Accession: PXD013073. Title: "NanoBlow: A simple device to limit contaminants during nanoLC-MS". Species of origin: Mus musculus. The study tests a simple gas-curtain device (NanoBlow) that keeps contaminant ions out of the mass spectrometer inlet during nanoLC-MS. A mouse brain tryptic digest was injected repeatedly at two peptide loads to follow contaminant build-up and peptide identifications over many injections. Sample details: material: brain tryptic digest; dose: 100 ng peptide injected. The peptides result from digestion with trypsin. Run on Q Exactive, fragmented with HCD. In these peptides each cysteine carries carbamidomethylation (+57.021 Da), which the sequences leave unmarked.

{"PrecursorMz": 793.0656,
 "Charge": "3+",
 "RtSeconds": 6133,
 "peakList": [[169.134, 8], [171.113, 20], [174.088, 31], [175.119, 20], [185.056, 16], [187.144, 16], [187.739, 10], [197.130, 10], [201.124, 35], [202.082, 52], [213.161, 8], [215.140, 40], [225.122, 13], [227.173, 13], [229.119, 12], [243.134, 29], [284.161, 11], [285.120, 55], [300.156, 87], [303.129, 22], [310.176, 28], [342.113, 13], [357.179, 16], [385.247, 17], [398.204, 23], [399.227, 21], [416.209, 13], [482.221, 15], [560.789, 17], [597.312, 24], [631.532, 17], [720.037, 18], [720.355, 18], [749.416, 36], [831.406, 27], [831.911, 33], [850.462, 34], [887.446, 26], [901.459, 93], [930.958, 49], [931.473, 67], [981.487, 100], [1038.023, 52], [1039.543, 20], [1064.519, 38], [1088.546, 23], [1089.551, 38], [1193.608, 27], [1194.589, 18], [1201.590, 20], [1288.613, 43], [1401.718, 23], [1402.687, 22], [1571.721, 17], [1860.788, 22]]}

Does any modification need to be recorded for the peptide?
No modification to report.

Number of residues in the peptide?
It has 20 residues.

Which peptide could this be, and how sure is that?
NSTLTSLCVLSHYPFFSTFR - firm

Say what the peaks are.
981.487 = y16^2+, 901.459 = y7, 285.120 = b3-H2O, 202.082 = b2, 1038.023 = y17^2+, 930.958 = y15^2+, 1288.613 = y10, 215.140 = int. TL, 1064.519 = y8, 1089.551 = b10, 201.124 = int. SL, 174.088 = a2, 887.446 = y14^2+, 398.204 = b4-H2O, 1088.546 = y18^2+, 1401.718 = y11, 303.129 = b3, 175.119 = y1, 1201.590 = y9, 187.144 = int. TL-CO, 185.056 = b2-NH3, 416.209 = b4, 197.130 = int. TL-H2O, 213.161 = int. VL

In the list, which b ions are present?
b2, b3, b4 and b10.

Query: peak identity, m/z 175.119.
Identity of m/z 175.119: y1 - the last residue (R), charge 1+.